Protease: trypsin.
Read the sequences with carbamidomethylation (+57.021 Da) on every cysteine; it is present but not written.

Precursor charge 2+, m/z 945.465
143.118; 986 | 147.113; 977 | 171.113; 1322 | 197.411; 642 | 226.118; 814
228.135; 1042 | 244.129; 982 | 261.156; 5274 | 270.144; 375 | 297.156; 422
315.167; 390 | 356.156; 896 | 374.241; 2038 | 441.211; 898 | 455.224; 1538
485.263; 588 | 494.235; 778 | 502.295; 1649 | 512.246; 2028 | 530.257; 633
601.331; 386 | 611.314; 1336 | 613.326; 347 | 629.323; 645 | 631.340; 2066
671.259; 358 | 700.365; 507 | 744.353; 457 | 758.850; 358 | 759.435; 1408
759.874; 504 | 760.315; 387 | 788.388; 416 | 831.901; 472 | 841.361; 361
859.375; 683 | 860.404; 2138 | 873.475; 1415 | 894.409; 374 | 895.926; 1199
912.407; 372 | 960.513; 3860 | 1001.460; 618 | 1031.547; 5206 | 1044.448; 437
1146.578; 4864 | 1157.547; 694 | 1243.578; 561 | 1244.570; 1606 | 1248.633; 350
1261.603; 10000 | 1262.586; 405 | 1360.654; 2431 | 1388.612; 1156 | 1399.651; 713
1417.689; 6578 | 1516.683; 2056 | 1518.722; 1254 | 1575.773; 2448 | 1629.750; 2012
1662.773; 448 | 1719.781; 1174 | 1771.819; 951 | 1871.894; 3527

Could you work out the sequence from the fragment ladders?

The precursor ion at m/z 945.465 carries charge 2+, so its neutral mass is 1888.915 Da.

The y series is read from the C-terminus and starts from water plus a proton (19.018):
y1 147.113: +128.095 = K
y2 261.156: +114.043 = N
y3 374.241: +113.085 = L/I
y4 502.295: +128.054 = Q
y5 631.340: +129.045 = E
y6 759.435: +128.095 = K
y7 873.475: +114.040 = N
y8 960.513: +87.038 = S
y9 1031.547: +71.034 = A
y10 1146.578: +115.031 = D
y11 1261.603: +115.025 = D
y12 1360.654: +99.051 = V
y13 1417.689: +57.035 = G
y14 1518.722: +101.033 = T
y16 1662.773: +144.051 = a mass that would fit G + S
y17 1719.781: +57.008 = G
From: last y ion; to: whole peptide (MH+); difference: 170.14 = a stretch of undetermined residues

b ladder as read from the N-terminus, with a proton (1.007) as the base:
b2 171.113: +170.106 = a mass that would fit A + V, or G + L/I
b3 228.135: +57.022 = G
b4 315.167: +87.032 = S
b 530.257: +215.090 = a mass that would fit N + T, or Q + S
b 629.323: +99.066 = V
b 744.353: +115.030 = D
b 859.375: +115.022 = D
b 1388.612: +529.237 = a stretch of undetermined residues
b 1516.683: +128.071 = Q
b 1629.750: +113.067 = L/I
From the last b ion to the whole peptide (MH+, less water): 242.16 = a stretch of undetermined residues

From b 315.167, y 1518.722 and the neutral mass: 57.04 = G

Result: [170.106 Da]GSGTGVDDASNKEQLNK, incomplete where a mass is shown. Leu and Ile weigh the same, so both are written L.

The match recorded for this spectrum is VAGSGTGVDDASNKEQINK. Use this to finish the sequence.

170.106 = VA (calculated 170.106)
Calculated mass 1888.913 Da; observed 1888.915 Da.

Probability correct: 99%
Fragment annotation: a2 143.118, y1 147.113, b2 171.113, b3 228.135, y2-NH3 244.129, y2 261.156, b4-H2O 297.156, b4 315.167, y3 374.241, b6-H2O 455.224, y4-NH3 485.263, y4 502.295, b7-H2O 512.246, b7 530.257, a8 601.331, b8-H2O 611.314, y5-H2O 613.326, b8 629.323, y5 631.340, b9 744.353, b16(2+) 758.850, y6 759.435, y14(2+) 759.874, y15(2+) 788.388, y16(2+) 831.901, b10-H2O 841.361, b10 859.375, y17(2+) 860.404, y7 873.475, y18(2+) 895.926, b11-H2O 912.407, y8 960.513, y9 1031.547, y10 1146.578, y11-H2O 1243.578, y11-NH3 1244.570, y11 1261.603, y12 1360.654, b15 1388.612, y13 1417.689, b16 1516.683, y14 1518.722, y15 1575.773, b17 1629.750, y16 1662.773, y17 1719.781